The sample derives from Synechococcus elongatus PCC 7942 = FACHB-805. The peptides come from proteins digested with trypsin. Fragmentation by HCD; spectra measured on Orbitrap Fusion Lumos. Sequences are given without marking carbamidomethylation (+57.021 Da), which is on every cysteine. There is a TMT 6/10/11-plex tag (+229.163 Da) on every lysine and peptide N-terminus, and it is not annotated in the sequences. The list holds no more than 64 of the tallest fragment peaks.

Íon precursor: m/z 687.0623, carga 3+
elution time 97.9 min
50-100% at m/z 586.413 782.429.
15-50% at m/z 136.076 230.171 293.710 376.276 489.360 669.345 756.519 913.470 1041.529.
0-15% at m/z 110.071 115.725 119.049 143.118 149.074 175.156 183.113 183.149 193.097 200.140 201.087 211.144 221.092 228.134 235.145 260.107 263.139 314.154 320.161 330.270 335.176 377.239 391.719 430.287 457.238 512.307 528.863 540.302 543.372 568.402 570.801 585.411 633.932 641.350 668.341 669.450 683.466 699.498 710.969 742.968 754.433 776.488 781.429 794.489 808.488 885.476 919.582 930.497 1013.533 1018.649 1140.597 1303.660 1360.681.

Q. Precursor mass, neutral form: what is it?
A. Taking the proton mass 1.00728 off the m/z and then multiplying by 3 gives 2058.165 Da.

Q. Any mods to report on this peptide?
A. No, there is none to report.

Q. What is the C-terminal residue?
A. K, that is, lysine.

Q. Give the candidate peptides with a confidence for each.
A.
1. FYEIMQVYGLPLK [0.99]

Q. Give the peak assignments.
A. 136.076 (imm. Y), 183.149 (internal LP-CO), 193.097 (internal YG-CO), 200.140 (internal QV-CO), 211.144 (internal LP), 221.092 (internal YG), 228.134 (internal QV), 230.171 (cleaved tag), 235.145 (internal VY-CO), 260.107 (internal MQ), 263.139 (internal VY), 293.710 (y3++), 320.161 (internal VYG), 376.276 (y1), 377.239 (b1), 489.360 (y2), 512.307 (a2), 540.302 (b2), 568.402 (y3-H2O), 586.413 (y3), 641.350 (a3), 669.345 (b3), 699.498 (y4), 754.433 (a4), 756.519 (y5), 782.429 (b4), 885.476 (a5), 913.470 (b5), 919.582 (y6), 1013.533 (a6), 1018.649 (y7), 1041.529 (b6), 1140.597 (b7), 1303.660 (b8), 1360.681 (b9)

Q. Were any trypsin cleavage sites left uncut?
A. No, none.

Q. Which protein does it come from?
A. Cyanate hydratase (cynS, Q59948), residues 88 to 100.